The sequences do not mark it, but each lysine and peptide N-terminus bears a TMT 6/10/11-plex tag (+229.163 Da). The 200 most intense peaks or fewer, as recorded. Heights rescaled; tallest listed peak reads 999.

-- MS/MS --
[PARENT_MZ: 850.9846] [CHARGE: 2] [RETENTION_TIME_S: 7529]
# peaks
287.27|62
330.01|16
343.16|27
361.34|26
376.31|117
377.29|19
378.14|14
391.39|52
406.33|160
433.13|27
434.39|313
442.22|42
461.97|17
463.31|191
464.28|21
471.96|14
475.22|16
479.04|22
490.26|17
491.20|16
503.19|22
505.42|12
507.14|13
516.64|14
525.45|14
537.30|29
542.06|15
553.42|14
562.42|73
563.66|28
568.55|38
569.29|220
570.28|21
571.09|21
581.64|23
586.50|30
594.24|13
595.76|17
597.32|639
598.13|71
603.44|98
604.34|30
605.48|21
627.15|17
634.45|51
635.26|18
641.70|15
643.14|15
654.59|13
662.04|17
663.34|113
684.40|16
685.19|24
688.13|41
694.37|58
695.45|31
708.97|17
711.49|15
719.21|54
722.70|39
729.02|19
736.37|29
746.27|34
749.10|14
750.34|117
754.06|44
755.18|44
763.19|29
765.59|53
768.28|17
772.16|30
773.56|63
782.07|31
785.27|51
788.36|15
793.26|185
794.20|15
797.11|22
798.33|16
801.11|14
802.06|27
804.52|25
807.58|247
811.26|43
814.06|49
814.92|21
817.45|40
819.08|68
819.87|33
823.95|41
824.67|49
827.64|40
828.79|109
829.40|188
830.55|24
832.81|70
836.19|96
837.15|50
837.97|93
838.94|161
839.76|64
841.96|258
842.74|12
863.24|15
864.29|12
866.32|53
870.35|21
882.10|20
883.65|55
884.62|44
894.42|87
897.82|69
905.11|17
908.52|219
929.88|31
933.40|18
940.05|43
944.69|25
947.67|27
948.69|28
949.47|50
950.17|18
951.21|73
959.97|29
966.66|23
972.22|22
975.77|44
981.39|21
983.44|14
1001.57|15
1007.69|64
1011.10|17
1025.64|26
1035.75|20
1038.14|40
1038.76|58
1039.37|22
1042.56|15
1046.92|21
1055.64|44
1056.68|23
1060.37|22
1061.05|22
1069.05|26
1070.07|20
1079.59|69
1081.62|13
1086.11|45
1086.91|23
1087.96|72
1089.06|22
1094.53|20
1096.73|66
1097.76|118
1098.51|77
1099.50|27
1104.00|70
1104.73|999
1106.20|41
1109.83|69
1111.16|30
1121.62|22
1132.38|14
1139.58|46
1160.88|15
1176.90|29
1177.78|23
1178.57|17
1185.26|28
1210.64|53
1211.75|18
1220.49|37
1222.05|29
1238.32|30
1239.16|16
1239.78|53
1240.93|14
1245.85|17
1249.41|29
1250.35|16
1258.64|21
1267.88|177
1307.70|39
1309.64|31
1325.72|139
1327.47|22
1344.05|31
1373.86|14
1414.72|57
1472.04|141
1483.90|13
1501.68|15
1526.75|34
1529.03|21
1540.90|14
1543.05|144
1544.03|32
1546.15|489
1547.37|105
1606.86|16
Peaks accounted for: 1104.73 = y(9); 597.32 = b(3); 434.39 = b(2); 841.96 = parent-H2O^2; 807.58 = y(6); 569.29 = a(3); 908.52 = y(7); 463.31 = y(2); 793.26 = b(5); 1267.88 = y(10); 406.33 = a(2); 1325.72 = b(11); 376.31 = y(1); 750.34 = y(5); 663.34 = y(4); 894.42 = b(6); 562.42 = y(3); 598.13 = b(3) 13C; 1007.69 = y(8); 287.27 = b(1); 694.37 = b(4); 1414.72 = y(11); 1139.58 = b(9); 1307.70 = b(11)-H2O; 695.45 = b(4) 13C; 1121.62 = b(9)-H2O; 464.28 = y(2) 13C; 377.29 = y(1) 13C; 794.20 = b(5) 13C
Proposed sequence: GFYPVTGSTVSK (high, 99%)
Mods: only the fixed ones | Calculated monoisotopic mass: 1699.9551 Da | Error: -0.2 ppm | Explained intensity: 42% | Observed mass: 1699.955 Da | Termini: one end was not made by the enzyme

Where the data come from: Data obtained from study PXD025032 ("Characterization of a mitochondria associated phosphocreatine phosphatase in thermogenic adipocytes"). organism=Mus musculus. Digest: trypsin. The instrument in this experiment was Orbitrap Fusion Lumos; ions were fragmented by CID. Fragments were measured at unit resolution, so match them within 0.5 m/z.